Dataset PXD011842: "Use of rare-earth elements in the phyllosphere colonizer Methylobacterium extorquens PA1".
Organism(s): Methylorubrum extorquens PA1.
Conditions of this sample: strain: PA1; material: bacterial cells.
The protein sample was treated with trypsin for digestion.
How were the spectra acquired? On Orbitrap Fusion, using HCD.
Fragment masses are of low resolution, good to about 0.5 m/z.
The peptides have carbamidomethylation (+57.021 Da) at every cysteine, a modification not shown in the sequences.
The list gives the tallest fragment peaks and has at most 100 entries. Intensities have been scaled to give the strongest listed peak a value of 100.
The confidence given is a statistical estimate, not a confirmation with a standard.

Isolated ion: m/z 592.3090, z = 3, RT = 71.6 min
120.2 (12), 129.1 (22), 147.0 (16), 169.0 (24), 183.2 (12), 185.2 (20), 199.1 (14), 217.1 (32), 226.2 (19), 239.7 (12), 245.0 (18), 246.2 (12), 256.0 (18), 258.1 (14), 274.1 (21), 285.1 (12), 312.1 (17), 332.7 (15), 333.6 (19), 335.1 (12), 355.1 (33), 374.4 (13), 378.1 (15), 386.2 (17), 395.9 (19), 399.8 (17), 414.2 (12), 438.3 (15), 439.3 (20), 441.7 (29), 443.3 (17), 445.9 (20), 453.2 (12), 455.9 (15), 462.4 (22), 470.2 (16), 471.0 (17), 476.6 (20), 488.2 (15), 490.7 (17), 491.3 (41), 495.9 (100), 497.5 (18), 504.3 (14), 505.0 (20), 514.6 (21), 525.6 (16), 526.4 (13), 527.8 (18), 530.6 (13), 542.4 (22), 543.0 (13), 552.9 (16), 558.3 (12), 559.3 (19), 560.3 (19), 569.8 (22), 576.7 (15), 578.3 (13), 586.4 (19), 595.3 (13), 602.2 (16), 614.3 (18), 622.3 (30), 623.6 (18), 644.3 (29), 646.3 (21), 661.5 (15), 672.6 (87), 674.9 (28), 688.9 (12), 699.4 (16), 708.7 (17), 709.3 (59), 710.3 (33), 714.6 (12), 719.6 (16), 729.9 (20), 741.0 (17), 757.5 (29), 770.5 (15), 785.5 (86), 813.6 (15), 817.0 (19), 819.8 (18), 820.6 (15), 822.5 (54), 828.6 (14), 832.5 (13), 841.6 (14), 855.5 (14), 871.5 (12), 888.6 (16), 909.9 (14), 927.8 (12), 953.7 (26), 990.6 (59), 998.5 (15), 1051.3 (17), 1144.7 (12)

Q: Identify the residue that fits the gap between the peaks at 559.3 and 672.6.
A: A gap of 113.3 fits leucine or isoleucine (L/I), residue mass 113.1.

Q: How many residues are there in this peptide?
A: The peptide has 16 residues.

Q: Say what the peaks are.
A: 491.3 -> y(4)+, 622.3 -> y(5)+ +M, 709.3 -> y(6)+ +S, 822.5 -> y(7)+ +L, 990.6 -> y(9)+ +PA, 495.9 -> y(9)++, 559.3 -> b(5)+, 672.6 -> b(6)+ +L, 785.5 -> b(7)+ +L, 953.7 -> b(9)+ +PA, 542.4 -> b(5)-NH3+, 710.3 -> y(6)+ 13C

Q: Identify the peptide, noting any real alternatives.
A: RAMEALLPALSMGMQR (0.99)

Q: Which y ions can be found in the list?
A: y4, y5, y6, y7 and y9.